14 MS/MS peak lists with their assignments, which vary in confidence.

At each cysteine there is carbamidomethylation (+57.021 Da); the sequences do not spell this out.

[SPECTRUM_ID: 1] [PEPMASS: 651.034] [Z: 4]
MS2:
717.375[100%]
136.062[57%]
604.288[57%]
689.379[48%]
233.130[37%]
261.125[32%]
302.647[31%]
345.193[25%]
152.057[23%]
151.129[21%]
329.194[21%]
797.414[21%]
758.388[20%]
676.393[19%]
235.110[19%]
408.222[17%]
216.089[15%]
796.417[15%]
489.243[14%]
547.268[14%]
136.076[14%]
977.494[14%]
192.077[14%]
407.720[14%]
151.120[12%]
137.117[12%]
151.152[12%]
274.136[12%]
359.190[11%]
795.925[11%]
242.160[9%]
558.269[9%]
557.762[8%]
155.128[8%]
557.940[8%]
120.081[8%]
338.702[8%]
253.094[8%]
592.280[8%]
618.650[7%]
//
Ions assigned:
136.076,immonium Y
137.117,y1-H2O+
155.128,y1+
233.130,int. PY-CO
242.160,y2+
261.125,int. PY
274.136,b4++
302.647,b5++
329.194,y3+
338.702,y6++
359.190,b6++
407.720,b7++
489.243,b8++
547.268,b4+
557.762,y10++
558.269,y10++ isotope
592.280,y11-H3PO4++
604.288,b5+
676.393,y6+
689.379,a6+
717.375,b6+
796.417,b7-H2O+
797.414,b7-NH3+
977.494,b8+
Proposed peptide: R(+10)HQDGLPYIDDS(ph)PSSS(ph)PHLSSK(+8)
How sure: 0.65
Other candidates: R(+10)HQDGLPYIDDS(ph)PS(ph)SSPHLSSK(+8) 0.15; R(+10)HQDGLPYIDDS(ph)PSS(ph)SPHLSSK(+8) 0.10
The doubt is over which residue is modified.

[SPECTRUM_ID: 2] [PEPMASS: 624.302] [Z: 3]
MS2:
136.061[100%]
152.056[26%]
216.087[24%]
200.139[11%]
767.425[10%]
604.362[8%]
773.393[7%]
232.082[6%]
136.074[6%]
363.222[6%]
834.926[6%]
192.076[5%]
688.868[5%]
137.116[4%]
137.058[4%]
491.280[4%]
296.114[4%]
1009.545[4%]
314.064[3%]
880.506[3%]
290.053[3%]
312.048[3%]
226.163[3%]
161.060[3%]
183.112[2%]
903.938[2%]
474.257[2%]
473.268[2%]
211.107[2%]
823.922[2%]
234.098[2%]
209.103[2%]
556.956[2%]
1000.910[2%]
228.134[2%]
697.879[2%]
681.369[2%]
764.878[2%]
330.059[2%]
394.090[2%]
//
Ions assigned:
136.074,immonium Y
137.116,y1-H2O+
200.139,a2+
211.107,b2-NH3+
226.163,y2+
228.134,b2+
363.222,y3+
473.268,y4-H2O+
474.257,y4-NH3+
491.280,y4+
604.362,y5+
681.369,y11++
767.425,y6+
773.393,y13-H3PO4++
880.506,y7+
1009.545,y8+
Proposed peptide: NLS(ph)DSEK(+8)ELYIQHAK(+8)
How sure: 0.90
Other candidates: NLSDS(ph)EK(+8)ELYIQHAK(+8) 0.05
The doubt is over which residue is modified.

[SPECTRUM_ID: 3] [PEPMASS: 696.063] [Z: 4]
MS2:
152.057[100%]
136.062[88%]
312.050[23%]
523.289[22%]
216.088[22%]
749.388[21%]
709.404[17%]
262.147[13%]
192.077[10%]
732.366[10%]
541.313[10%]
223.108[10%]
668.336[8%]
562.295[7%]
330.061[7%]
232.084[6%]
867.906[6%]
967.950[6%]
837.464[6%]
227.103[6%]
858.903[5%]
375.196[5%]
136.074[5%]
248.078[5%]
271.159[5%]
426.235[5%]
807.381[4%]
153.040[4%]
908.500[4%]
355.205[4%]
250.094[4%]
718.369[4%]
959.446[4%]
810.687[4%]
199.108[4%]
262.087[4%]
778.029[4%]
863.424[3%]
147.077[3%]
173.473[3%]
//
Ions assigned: no ion series assigned
Proposed peptide: unknown

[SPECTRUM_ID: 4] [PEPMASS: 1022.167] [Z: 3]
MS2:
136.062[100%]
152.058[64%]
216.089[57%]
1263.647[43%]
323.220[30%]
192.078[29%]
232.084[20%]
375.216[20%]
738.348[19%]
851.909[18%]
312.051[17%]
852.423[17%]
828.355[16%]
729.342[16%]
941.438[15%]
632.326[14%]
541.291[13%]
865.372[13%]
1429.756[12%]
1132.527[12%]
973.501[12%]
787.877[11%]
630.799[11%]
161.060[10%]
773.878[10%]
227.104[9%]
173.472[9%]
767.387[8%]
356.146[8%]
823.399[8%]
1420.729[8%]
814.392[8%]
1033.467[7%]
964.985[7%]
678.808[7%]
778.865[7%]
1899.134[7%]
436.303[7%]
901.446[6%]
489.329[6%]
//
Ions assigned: no ion series assigned
Proposed peptide: no confident match

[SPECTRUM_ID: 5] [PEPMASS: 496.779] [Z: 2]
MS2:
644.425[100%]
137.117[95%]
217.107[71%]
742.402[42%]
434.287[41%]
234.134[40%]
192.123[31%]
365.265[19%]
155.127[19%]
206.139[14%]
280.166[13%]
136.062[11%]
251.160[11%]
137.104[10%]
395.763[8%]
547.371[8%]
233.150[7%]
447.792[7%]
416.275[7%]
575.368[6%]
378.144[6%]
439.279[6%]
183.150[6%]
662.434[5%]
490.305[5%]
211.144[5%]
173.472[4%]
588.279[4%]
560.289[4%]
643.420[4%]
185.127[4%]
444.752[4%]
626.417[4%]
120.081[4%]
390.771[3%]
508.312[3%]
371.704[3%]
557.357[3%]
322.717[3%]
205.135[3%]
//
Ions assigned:
137.117,y1-H2O+
155.127,y1+
183.150,int. PL-CO
211.144,int. PL
233.150,b2-H2O+
234.134,b2-NH3+
251.160,b2+
322.717,y6-H3PO4++
365.265,y3+
371.704,y6++
378.144,int. PLS(ph)
390.771,y7-H3PO4++
434.287,y4-H3PO4+
447.792,prec-H3PO4++
547.371,y5-H3PO4+
588.279,int. PLS(ph)PI
644.425,y6-H3PO4+
742.402,y6+
Proposed peptide: NK(+8)PLS(ph)PIK(+8)
How sure: 0.99

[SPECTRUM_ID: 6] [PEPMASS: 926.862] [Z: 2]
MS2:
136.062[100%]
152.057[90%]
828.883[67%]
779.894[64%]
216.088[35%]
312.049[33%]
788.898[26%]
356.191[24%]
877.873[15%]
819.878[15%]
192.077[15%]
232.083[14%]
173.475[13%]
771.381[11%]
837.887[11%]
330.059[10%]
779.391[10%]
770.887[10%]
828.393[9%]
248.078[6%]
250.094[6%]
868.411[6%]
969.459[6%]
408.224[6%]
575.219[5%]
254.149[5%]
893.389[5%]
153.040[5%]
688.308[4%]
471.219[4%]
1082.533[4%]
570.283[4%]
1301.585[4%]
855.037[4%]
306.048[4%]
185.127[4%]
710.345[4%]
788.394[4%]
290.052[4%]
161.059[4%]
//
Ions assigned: no ion series assigned
Proposed peptide: no peptide assigned

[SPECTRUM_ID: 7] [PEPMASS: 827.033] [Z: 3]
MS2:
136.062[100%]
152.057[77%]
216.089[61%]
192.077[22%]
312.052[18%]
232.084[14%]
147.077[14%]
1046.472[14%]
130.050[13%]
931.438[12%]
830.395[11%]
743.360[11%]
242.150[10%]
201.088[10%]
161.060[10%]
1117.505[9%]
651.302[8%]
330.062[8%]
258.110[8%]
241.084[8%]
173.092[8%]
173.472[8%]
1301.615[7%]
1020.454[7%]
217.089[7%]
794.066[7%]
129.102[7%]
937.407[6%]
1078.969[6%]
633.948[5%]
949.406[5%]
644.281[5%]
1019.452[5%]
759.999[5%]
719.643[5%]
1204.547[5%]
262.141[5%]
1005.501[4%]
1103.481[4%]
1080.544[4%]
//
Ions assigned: no ion series assigned
Proposed peptide: unassigned

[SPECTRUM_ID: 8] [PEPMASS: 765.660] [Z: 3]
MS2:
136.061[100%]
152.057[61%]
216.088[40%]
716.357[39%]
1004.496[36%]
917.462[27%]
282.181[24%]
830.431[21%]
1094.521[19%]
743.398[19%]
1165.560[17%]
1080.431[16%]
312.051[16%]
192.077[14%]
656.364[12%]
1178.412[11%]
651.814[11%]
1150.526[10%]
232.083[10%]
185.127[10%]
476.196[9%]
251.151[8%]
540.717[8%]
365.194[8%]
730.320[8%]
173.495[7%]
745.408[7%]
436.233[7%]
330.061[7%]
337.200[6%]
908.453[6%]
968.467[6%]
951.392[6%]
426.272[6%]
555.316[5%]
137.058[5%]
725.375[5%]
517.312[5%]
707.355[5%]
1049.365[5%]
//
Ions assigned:
185.127,y1+
251.151,b2+
426.272,y3+
476.196,b9-H3PO4++
540.717,b10-H3PO4++
555.316,y4+
656.364,y5+
743.398,y6+
830.431,y7+
917.462,y8+
951.392,b9-H3PO4+
1004.496,y9+
1049.365,b9+
1080.431,b10-H3PO4+
1178.412,b10+
Proposed peptide: IHQDS(ph)ESGDELSSSSTEQIR(+10)
How sure: 0.55
Other candidates: IHQDSES(ph)GDELSSSSTEQIR(+10) 0.45
The doubt is over which residue is modified.

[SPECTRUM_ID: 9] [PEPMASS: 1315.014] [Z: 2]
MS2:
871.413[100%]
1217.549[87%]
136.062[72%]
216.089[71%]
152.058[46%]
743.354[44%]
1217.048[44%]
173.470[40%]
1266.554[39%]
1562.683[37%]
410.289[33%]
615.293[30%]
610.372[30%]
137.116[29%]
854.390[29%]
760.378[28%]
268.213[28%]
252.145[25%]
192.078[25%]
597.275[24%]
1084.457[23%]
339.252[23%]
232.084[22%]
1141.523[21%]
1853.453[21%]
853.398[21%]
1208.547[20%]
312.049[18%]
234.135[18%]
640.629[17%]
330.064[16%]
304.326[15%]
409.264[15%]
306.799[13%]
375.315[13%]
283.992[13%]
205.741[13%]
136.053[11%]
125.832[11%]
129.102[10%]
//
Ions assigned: no ion series assigned
Proposed peptide: no reliable match

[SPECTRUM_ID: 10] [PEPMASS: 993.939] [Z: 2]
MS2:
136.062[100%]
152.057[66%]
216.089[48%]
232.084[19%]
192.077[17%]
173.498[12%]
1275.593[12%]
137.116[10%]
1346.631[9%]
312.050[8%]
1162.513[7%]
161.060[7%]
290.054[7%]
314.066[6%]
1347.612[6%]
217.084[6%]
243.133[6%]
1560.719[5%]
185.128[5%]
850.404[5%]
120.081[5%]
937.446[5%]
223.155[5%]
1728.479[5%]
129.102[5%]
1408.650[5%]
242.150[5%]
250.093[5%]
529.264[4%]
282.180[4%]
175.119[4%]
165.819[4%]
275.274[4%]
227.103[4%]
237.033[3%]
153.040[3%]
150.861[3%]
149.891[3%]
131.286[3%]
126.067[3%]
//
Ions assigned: no ion series assigned
Proposed peptide: unassigned

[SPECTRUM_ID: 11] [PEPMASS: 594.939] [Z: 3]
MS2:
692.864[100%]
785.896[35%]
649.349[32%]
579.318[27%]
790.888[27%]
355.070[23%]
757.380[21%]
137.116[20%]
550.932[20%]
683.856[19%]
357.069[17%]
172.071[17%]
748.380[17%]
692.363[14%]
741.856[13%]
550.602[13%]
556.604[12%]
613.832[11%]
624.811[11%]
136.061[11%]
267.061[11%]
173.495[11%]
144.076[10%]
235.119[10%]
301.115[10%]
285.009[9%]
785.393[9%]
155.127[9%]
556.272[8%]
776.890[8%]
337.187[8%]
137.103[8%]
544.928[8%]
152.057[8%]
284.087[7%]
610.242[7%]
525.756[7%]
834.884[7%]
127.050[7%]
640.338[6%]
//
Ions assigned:
137.116,y1-H2O+
144.076,a2+
155.127,y1+
172.071,b2+
284.087,b3-NH3+
301.115,b3+
579.318,y9++
613.832,y10-H3PO4++
649.349,y11-H3PO4++
692.864,y12-H3PO4++
741.856,y12++
757.380,y13-H3PO4++
785.896,y14-H3PO4++
834.884,y14++
Proposed peptide: NGESAS(ph)PER(+10)DR(+10)ESLK(+8)
How sure: 0.98

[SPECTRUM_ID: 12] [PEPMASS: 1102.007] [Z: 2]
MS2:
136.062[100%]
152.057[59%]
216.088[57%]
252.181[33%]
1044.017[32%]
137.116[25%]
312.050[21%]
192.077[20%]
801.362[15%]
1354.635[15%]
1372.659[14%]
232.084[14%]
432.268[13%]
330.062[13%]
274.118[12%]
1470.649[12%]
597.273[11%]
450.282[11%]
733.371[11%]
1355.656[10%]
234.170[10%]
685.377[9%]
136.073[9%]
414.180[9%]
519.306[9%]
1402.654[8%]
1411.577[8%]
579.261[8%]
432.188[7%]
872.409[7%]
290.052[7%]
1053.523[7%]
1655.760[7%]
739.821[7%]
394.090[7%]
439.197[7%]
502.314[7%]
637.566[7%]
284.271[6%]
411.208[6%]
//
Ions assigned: no ion series assigned
Proposed peptide: no reliable match

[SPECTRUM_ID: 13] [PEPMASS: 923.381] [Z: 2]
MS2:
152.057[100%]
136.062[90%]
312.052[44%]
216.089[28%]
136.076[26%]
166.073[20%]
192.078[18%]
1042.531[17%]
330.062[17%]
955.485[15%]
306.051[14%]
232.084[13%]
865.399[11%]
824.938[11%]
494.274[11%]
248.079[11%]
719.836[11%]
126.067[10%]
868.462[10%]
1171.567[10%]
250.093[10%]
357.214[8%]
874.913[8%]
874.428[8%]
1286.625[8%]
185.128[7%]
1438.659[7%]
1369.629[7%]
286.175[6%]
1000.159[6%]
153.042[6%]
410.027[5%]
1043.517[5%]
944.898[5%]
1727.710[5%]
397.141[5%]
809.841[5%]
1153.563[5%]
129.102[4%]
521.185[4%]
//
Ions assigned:
136.076,immonium Y
185.128,y1+
286.175,y2+
357.214,y3+
494.274,y4+
868.462,y8+
955.485,y9+
1042.531,y10+
1043.517,y10+ isotope
1153.563,y11-H2O+
1171.567,y11+
1286.625,y12+
1369.629,y13-H2O+
Proposed peptide: AGYS(ph)TDESSSSSLHATR(+10)
How sure: 0.50
Other candidates: AGYST(ph)DESSSSSLHATR(+10) 0.40; AGY(ph)STDESSSSSLHATR(+10) 0.05
The doubt is over which residue is modified.

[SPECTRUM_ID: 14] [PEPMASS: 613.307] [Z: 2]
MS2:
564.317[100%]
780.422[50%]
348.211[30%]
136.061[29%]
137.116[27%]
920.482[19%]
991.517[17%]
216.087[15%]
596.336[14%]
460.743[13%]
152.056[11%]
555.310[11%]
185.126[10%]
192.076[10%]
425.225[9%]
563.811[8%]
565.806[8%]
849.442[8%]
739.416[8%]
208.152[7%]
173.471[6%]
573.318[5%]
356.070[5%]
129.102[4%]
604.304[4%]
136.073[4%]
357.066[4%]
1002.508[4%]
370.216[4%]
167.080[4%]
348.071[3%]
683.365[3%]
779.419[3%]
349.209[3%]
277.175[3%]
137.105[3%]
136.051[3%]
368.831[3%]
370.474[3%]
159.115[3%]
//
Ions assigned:
185.126,y1+
208.152,b2+
348.211,b4-H3PO4+
349.209,b4-H3PO4+ isotope
425.225,y8-H3PO4++
460.743,y9-H3PO4++
564.317,prec-H3PO4++
596.336,y5+
683.365,y6+
780.422,y7+
849.442,y8-H3PO4+
920.482,y9-H3PO4+
991.517,y10-H3PO4+
Proposed peptide: K(+8)AAS(ph)PSPQSVR(+10)
How sure: 0.99

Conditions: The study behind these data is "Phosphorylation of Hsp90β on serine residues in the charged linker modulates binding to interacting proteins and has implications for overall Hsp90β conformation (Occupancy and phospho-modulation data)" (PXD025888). The sample was prepared from Homo sapiens. MS instrument: Orbitrap Fusion.